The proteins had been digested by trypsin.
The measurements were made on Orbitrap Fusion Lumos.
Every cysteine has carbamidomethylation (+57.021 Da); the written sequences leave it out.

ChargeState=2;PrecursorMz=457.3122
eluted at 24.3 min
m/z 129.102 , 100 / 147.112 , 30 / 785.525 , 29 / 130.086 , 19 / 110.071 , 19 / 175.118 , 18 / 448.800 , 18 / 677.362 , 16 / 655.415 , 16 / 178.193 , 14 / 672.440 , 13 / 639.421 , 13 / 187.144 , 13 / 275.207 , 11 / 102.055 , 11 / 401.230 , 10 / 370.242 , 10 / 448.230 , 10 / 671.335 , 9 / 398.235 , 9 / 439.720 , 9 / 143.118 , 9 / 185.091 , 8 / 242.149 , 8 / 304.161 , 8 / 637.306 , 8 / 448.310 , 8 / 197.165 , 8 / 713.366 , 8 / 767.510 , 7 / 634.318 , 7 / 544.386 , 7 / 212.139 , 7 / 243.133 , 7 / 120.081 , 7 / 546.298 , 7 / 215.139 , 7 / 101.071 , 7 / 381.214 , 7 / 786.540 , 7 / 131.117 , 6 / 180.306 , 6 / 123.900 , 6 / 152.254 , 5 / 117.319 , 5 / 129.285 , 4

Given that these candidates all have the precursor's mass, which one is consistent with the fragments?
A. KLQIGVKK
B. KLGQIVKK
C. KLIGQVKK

A, KLQIGVKK.

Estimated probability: 99%
Assignments: 101.07 = Q immonium | 129.10 = y1-H2O | 130.09 = y1-NH3 | 147.11 = y1 | 275.21 = y2 | 370.24 = b3 | 448.31 = precursor-H2O++ | 448.80 = precursor-NH3++ | 544.39 = y5 | 639.42 = b6 | 655.42 = y6-NH3 | 672.44 = y6 | 767.51 = b7 | 785.53 = y7